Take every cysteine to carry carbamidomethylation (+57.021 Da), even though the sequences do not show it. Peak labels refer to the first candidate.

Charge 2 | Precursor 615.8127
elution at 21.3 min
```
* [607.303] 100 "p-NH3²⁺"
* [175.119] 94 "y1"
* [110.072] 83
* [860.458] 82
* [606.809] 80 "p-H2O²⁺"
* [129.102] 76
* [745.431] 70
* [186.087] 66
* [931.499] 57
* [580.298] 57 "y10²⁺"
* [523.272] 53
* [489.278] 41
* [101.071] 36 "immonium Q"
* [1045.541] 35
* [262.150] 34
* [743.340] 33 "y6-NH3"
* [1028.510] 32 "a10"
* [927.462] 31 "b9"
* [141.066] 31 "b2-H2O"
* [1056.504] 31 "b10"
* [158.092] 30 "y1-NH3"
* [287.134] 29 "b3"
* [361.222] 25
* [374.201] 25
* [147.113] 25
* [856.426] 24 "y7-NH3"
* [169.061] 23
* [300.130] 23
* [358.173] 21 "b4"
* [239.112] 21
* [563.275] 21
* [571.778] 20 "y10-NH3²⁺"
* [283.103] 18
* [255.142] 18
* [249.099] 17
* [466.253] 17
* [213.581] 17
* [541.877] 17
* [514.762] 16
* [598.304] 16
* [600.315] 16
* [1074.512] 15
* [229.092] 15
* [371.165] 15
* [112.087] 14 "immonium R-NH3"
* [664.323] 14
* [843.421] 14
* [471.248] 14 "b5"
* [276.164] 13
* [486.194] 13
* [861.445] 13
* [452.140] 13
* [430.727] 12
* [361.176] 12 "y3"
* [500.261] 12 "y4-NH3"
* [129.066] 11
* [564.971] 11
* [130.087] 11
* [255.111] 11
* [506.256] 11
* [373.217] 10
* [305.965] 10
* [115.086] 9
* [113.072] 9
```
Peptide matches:
  ASQALNERGER - near certain
Chemical formula: C48H83N19O19; Calculated monoisotopic mass: 1229.6113 Da; Precursor error: -0.3 ppm; Share of listed intensity explained: 38%; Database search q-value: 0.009; From protein: Syntaxin-binding protein 6 (Stxbp6, Q8R3T5); Measured neutral mass: 1229.611 Da; Order not shown by the fragments: S2-Q3, N6-R8

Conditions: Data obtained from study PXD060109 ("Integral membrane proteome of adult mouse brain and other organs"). Sample species: Mus musculus. Recorded for this sample: genotype: wild type; material: lung; extract: integral membrane fraction (carbonate-extracted); time: adult. The proteins underwent trypsin digestion.